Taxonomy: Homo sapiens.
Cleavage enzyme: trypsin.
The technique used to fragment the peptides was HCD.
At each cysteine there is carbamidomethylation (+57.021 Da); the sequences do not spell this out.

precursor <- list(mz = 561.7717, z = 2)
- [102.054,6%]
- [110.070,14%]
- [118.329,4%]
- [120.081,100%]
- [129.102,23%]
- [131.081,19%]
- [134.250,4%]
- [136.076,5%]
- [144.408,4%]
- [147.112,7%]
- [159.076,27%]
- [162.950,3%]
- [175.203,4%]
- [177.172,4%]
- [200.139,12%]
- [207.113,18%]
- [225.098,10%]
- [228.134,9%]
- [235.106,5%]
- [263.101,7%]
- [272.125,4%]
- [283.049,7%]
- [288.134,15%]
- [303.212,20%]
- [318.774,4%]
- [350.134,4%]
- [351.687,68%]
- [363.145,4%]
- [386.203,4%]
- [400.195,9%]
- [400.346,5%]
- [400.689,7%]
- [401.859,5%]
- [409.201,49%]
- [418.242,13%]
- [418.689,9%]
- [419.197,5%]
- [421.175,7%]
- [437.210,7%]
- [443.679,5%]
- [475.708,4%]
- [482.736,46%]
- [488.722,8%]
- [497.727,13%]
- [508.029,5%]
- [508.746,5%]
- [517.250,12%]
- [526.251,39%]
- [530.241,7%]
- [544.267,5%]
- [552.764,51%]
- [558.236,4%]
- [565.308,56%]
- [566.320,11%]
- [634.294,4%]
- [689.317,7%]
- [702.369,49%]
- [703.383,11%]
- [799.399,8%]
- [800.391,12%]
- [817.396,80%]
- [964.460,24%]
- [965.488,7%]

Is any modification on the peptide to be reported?
Yes. The peptide carries the following: deamidation on N4.

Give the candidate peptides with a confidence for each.
ASFN(deam)HFDRK (confidence 99%)

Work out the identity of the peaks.
immonium F 120.081, y6+ 817.396, y5++ 351.687, y4+ 565.308, precursor-H2O++ 552.764, y5+ 702.369, y6++ 409.201, y7++ 482.736, y8++ 526.251, b2+ 159.076, y7+ 964.460, y1-H2O+ 129.102, y2+ 303.212, a2+ 131.081, int(SF-CO) 207.113, b3-H2O+ 288.134, immonium H 110.070, y3+ 418.242, y8-H2O++ 517.250, y6-H2O++ 400.195, b8++ 488.722, y1+ 147.112, int(FN(deam)) 263.101, y6-NH3++ 400.689, b4+ 421.175, int(SF) 235.106, b5+ 558.236, int(SFN(deam)) 350.134

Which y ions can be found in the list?
y1, y2, y3, y4, y5, y6, y7 and y8.

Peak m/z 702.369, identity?
For m/z 702.369, the assignment is y5+: the last 5 residues (HFDRK), charge 1+.

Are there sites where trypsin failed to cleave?
Uncut after R8; total 1.